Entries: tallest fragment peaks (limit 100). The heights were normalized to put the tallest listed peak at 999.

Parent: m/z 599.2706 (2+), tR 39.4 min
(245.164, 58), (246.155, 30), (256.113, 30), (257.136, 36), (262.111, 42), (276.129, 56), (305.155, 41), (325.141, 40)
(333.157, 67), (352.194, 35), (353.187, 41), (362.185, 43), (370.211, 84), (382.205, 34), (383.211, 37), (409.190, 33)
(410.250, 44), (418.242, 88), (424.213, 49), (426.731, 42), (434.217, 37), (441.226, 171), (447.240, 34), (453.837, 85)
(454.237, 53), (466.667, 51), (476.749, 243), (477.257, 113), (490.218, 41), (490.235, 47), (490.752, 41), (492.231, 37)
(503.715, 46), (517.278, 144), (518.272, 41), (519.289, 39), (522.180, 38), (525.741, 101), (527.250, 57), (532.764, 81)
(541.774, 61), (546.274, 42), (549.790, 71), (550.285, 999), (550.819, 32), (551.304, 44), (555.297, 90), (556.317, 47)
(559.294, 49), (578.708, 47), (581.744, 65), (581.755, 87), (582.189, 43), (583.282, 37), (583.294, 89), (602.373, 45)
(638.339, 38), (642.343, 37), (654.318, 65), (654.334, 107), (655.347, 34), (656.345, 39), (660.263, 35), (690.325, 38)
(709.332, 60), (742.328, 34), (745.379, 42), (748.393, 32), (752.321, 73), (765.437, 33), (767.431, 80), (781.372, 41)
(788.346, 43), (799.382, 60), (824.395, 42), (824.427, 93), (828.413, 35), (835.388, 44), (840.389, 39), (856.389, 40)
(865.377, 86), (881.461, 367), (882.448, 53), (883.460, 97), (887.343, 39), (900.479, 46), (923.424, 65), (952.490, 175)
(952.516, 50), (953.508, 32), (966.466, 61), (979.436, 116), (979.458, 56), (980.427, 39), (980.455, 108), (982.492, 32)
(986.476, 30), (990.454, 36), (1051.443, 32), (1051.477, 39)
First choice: FAGGLHFS(ph)GPK
Assignment confidence: 99%
Mods: phosphorylation on S8
Molecular formula: C53H77N14O16P
Calculated mass: 1196.5380 Da
Mass error: -9.4 ppm
Matched intensity: 44%
From protein: Neuroblast differentiation-associated protein AHNAK (AHNAK, Q09666)
Protein positions: 5613-5623
Species: Homo sapiens
Order not fixed by the main ion series: F7-P10
Fragment matches: 752.32 is y6, 979.44 is y9 +GGL, 490.22 is y9²⁺, 525.74 is y10²⁺ +A, 276.13 is b3 +FAG, 333.16 is b4 +G, 583.29 is b6 +LH, 1051.44 is b10, 370.21 is y4-H3PO4, 517.28 is y5-H3PO4, 654.33 is y6-H3PO4, 767.43 is y7-H3PO4, 824.43 is y8-H3PO4, 881.46 is y9-H3PO4, 441.23 is y9-H3PO4²⁺, 952.49 is y10-H3PO4, 476.75 is y10-H3PO4²⁺, 799.38 is b8-H3PO4, 550.29 is p-H3PO4²⁺

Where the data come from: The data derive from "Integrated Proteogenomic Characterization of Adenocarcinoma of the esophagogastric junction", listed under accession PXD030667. Sample source (organism): Homo sapiens. The sample was digested using trypsin. The mass spectrometer used for acquisition was autoflex.